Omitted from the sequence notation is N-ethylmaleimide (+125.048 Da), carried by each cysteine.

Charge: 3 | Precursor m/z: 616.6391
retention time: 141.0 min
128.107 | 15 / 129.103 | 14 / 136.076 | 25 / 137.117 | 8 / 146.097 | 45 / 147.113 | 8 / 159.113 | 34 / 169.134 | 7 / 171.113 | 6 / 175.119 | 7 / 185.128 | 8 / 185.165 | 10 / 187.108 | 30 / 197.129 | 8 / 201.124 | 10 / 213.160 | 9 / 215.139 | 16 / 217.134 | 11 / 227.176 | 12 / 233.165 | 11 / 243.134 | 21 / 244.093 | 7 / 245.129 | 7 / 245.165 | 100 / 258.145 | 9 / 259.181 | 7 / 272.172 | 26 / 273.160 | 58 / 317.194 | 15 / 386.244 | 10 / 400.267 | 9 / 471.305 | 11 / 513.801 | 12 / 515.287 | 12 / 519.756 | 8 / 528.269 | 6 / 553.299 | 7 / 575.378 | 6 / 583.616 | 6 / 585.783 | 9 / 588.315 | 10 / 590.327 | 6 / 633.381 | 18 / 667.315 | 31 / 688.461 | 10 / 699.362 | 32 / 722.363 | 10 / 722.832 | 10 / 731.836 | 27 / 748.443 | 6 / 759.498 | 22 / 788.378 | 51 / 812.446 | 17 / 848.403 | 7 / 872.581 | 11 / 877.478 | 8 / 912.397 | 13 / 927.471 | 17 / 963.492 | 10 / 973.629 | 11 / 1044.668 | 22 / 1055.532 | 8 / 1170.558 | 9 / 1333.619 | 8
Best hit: [Delta:H(2)C(2)]-VFLEYDQDLCAKPR [75%]; alternatively something unlisted [25%]
Fragment annotation:
* 136.08 = imm(Y)
* 175.12 = y1
* 215.14 = internal LE-28
* 243.13 = internal LE
* 244.09 = internal DQ
* 245.17 = a2
* 272.17 = y2
* 273.16 = b2
* 386.24 = b3
* 400.27 = y3
* 471.31 = y4
* 515.29 = b4
* 519.76 = y8-17^2
* 528.27 = y8^2
* 585.78 = y9^2
* 667.32 = y10^2
* 699.36 = y5
* 722.83 = y11-18^2
* 731.84 = y11^2
* 788.38 = y12^2
* 812.45 = y6
* 927.47 = y7
* 1055.53 = y8
* 1170.56 = y9
* 1333.62 = y10

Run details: The biological source of the sample is Drosophila melanogaster. The sample: strain: S2R+; material: cells; silac mix: Hakai knockdown (heavy) vs lacZ control knockdown (light), forward. Proteolysis was carried out with trypsin. Acquisition: HCD on Q Exactive Plus.